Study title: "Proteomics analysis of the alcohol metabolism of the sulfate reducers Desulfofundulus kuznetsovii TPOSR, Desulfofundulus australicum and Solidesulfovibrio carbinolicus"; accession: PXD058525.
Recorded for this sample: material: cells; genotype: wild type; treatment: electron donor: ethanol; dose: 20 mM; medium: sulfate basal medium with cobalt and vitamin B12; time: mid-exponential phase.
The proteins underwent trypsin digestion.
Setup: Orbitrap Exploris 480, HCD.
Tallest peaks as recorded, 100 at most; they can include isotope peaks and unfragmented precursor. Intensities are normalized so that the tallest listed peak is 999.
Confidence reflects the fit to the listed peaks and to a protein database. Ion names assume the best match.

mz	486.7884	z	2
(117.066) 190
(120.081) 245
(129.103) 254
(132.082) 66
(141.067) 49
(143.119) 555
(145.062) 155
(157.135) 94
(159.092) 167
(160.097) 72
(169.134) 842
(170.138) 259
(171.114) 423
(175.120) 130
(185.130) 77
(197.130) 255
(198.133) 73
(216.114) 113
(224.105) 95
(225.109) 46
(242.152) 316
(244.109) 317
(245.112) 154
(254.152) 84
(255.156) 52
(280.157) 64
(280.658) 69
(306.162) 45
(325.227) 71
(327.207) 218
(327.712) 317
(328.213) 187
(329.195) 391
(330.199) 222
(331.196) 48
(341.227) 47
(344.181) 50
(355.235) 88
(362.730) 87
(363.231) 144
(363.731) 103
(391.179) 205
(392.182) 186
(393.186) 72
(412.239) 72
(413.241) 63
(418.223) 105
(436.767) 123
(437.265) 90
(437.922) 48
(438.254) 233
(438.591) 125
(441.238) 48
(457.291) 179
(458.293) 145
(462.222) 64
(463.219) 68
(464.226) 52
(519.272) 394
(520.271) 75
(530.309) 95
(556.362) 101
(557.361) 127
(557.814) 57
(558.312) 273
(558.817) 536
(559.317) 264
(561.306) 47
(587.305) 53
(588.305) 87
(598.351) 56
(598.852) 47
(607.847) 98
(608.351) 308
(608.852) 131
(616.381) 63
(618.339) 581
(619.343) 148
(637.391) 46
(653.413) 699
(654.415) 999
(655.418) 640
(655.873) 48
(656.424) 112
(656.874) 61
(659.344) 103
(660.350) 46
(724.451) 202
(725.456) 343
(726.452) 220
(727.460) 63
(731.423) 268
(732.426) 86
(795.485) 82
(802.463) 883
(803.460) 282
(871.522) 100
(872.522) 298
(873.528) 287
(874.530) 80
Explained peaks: 802.46 = y7, 618.34 = y5, 143.12 = a2, 171.11 = b2, 519.27 = y4, 242.15 = b3, 803.46 = y7 13C, 731.42 = y6, 159.09 = W immonium, 619.34 = y5 13C, 175.12 = y1, 418.22 = y3, 355.24 = b4, 732.43 = y6 13C, 520.27 = y4 13C
Ranking: {"AVALVTGWR": "almost certain"}
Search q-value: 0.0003; Precursor neutral mass: 971.562 Da; Stretches of unproven order: A1-V2, G7-W8
Likely interfering peptide: GSPVGWFAPVKPGR/3 at m/z 485.60, with 145.06 = b2, 329.20 = y3, 457.29 = y4, 556.36 = y5, 653.41 = y6, 724.45 = y7, 871.52 = y8